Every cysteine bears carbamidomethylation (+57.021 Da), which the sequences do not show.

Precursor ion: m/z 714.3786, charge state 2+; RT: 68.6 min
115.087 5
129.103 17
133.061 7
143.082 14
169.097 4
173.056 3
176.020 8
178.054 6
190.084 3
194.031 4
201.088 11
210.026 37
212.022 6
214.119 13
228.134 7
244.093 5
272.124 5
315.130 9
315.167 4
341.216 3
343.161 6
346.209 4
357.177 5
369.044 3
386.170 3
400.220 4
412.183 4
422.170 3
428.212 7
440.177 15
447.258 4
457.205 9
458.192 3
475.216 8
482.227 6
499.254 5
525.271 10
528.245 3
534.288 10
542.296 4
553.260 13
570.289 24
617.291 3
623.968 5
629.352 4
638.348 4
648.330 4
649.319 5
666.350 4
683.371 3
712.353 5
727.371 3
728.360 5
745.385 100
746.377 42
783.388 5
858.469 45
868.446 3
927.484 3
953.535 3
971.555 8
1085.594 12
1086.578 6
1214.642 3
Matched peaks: 346.209: y_4; 447.258: y_5; 534.288: y_6; 648.330: y_7; 745.385: y_8; 858.469: y_9; 971.555: y_10; 1085.594: y_11; 1214.642: y_12; 143.082: b_2; 214.119: b_3; 343.161: b_4; 457.205: b_5; 570.289: b_6; 683.371: b_7; 129.103: y_1-H2O; 727.371: y_8-H2O; 728.360: y_8-NH3; 953.535: y_10-H2O; 440.177: b_5-NH3; 553.260: b_6-NH3; 666.350: b_7-NH3; 115.087: a_2; 315.167: a_4; 542.296: a_6; 201.088: AE internal; 228.134: NI internal; 244.093: EN internal; 272.124: AAE internal; 315.130: AEN internal; 341.216: NII internal; 357.177: ENI internal; 386.170: AAEN internal; 428.212: AENI internal; 528.245: PNSTGA internal
Suggested sequence: AAAENIIPNSTGAAK - firm
Mass error: +0.7 ppm
Intensity explained: 65%
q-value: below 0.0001
Neutral mass: 1426.743 Da
Residues the ladder does not order: G12-K15

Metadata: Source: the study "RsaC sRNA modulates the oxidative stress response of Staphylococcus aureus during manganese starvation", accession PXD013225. Species: Staphylococcus aureus. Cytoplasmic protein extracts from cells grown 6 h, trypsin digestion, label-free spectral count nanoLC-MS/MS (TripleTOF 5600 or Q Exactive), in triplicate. The sample: material: cytoplasmic proteins; method: label-free nanoLC-MS/MS. The peptides result from digestion with trypsin.